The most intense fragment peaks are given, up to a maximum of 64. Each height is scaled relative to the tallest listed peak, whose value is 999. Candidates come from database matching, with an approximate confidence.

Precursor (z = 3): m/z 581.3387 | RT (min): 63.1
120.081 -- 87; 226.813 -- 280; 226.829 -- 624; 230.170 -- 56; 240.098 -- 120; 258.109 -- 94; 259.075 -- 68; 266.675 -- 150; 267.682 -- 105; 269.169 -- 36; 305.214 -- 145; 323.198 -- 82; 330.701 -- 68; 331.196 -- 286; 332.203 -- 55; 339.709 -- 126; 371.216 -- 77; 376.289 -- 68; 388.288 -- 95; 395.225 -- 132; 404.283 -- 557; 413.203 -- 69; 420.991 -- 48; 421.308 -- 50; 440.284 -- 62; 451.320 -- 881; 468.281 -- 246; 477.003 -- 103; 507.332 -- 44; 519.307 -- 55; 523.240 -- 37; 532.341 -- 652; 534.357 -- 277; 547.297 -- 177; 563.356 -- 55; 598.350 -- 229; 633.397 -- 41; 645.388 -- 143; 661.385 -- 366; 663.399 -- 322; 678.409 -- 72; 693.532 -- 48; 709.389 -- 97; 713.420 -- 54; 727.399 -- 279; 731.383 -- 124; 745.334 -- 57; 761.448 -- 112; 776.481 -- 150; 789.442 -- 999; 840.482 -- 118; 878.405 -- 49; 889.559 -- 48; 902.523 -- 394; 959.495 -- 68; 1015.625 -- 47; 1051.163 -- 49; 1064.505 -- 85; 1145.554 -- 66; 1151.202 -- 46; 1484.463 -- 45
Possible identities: {"[TMTpro]-VQEQLLEM[Oxidation]K[TMTpro]": 0.99}
Elemental formula: C64[13C]14H134N14[15N]4O23S
Explained intensity: 60%
Backbone bonds with an ion: 8 of 8
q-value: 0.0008
Source protein: Phospholipase D family protein (Bd1516, Q6MMV7)
Position in protein: 146-154
Species: Bdellovibrio bacteriovorus
Measured neutral mass: 1740.994 Da
Identified fragments:
- int(QE-H2O), 240.098
- int(QE), 258.109
- whole tag, 305.214
- a1, 376.289
- b1, 404.283
- y1, 451.320
- y5-H2O++, 468.281
- b2, 532.341
- y2-CH4SO, 534.357
- y2, 598.350
- b3, 661.385
- y3-CH4SO, 663.399
- y3-H2O, 709.389
- y3, 727.399
- a4, 761.448
- y4-CH4SO, 776.481
- b4, 789.442
- y4, 840.482
- b5, 902.523

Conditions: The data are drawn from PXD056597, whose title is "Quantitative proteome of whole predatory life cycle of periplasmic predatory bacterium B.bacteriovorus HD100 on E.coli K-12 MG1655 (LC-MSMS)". Origin (species): Bdellovibrio bacteriovorus HD100. Conditions of this sample: strain: HD100 and K-12 MG1655; material: cell pellet; genotype: wild type; medium: Ca/HEPES buffer. Enzyme: trypsin. Instrument | Orbitrap Fusion Lumos.